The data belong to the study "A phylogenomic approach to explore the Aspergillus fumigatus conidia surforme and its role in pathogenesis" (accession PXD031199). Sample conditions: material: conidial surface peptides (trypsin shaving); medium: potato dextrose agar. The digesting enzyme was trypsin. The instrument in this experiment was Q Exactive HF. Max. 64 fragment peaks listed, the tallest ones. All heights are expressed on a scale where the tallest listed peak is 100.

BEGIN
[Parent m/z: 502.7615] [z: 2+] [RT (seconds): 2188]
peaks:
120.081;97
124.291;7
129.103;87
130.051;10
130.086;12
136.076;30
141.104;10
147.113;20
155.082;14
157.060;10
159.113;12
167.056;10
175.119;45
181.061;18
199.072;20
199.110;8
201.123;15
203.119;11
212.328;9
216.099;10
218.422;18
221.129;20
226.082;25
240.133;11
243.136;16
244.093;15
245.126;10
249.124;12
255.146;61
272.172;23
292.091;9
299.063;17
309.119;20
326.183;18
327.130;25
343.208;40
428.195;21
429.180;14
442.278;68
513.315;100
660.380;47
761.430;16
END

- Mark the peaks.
  y1 = 175.12, y2 = 272.17, y3 = 343.21, y4 = 442.28, y5 = 513.32, y6 = 660.38, y7 = 761.43, b2 = 244.09, y2-NH3 = 255.15, y3-NH3 = 326.18, b2-H2O = 226.08, b3-H2O = 327.13, a2 = 216.10, int TF-CO = 221.13, int TF = 249.12, imm(F) = 120.08

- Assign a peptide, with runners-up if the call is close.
  1. ENTFAVAPR	0.99

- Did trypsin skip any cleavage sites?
  Count: 0.